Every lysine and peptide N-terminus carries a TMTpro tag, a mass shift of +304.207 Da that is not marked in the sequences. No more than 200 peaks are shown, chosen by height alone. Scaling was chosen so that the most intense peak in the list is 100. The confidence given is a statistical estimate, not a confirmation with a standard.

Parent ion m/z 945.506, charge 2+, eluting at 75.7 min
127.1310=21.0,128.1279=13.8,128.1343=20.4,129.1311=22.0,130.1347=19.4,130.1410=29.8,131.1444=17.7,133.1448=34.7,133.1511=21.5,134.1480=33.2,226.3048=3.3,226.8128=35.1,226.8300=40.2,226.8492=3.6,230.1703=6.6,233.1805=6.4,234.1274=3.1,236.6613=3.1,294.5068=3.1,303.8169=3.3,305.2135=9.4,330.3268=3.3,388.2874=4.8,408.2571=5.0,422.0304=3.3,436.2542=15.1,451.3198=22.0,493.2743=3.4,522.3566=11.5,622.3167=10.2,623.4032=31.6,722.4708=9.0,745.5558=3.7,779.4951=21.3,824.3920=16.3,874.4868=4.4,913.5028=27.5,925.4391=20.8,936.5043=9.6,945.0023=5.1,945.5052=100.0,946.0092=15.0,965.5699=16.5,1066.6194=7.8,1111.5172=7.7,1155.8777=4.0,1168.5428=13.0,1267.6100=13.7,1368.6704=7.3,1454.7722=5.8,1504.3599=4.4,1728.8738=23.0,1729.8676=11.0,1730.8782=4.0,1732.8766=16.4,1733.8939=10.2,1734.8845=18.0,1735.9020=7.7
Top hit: MGEW(ox)TWGVTAK (confident, 99%)
Modified residues: oxidation on W4; Molecular formula: C74[13C]14H134N16[15N]4O23S; Monoisotopic mass: 1889.0003 Da; Matched intensity: 69%; Protein: Major outer membrane protein (Bd0427, Q6MQN4); Position in protein: 125-135; Taxon: Bdellovibrio bacteriovorus; Order not shown by the fragments: none
Peak identities:
mz,ion
127.1310,tag reporter
128.1279,tag reporter
128.1343,tag reporter
129.1311,tag reporter
130.1347,tag reporter
130.1410,tag reporter
131.1444,tag reporter
133.1448,tag reporter
133.1511,tag reporter
134.1480,tag reporter
305.2135,cleaved tag
408.2571,a1+
436.2542,b1+
451.3198,y1+
493.2743,b2+
522.3566,y2+
622.3167,b3+
623.4032,y3+
722.4708,y4+
779.4951,y5+
824.3920,b4+
925.4391,b5+
936.5043,prec-H2O++
945.5052,prec++
946.0092,prec++ 13C
965.5699,y6+
1066.6194,y7+
1111.5172,b6+
1168.5428,b7+
1267.6100,b8+
1454.7722,y10+

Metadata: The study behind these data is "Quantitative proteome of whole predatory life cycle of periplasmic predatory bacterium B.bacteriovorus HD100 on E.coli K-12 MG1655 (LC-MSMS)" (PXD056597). Biological source: Bdellovibrio bacteriovorus HD100. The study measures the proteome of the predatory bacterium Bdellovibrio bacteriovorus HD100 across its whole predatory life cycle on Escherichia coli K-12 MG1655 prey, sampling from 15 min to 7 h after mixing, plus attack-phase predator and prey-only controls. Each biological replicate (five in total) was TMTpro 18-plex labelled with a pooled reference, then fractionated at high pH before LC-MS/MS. Sample conditions: strain: HD100 and K-12 MG1655; material: cell pellet; genotype: wild type; medium: Ca/HEPES buffer. Protease: trypsin. Spectra from Orbitrap Fusion Lumos.